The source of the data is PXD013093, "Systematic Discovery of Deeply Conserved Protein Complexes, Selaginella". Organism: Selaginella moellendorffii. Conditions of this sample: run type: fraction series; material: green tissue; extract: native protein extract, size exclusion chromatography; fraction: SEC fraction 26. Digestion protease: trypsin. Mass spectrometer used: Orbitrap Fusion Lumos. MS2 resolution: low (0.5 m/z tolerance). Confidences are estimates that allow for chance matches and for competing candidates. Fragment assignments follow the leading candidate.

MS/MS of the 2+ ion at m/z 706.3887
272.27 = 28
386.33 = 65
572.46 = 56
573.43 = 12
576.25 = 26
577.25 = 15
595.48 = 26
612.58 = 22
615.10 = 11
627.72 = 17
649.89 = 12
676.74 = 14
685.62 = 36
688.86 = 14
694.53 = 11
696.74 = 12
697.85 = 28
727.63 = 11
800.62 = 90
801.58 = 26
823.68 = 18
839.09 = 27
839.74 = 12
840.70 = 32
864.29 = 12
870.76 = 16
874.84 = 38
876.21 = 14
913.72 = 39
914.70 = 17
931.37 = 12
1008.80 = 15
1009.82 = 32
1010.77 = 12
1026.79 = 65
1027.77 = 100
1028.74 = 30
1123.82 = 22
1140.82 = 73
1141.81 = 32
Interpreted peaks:
y3+ +NPR 386.33
y4+ +W 572.46
y5+ +L 685.62
y6+ +D 800.62
y7+ +L 913.72
y8+ +N 1027.77
y9+ +L 1140.82
y10++ +L 627.72
b6+ 612.58
b7+ +D 727.63
b8+ +L 840.70
b9+ +W 1026.79
b6-NH3+ 595.48
b8-NH3+ 823.68
b9-H2O+ 1008.80
b3+ or y2+ 272.27
b10-NH3+ or y9-NH3+ 1123.82
prec-H2O++ 697.85
y4+ M+1 573.43
y6+ M+1 801.58
y7+ M+1 914.70
y8+ M+1 1028.74
y9+ M+1 1141.81
Ranked matches:
1. ASLLNLDLWNPR (99%)
Calculated mass: 1410.7619 Da; Precursor error: +0.6 ppm; Backbone bonds with an ion: 8 of 11; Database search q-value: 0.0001; From protein: Beta-glucuronidase C-terminal domain-containing protein (SELMODRAFT_105931, D8S0W9); Position in protein: 44-55; Protein's organism: Selaginella moellendorffii; Measured neutral mass: 1410.763 Da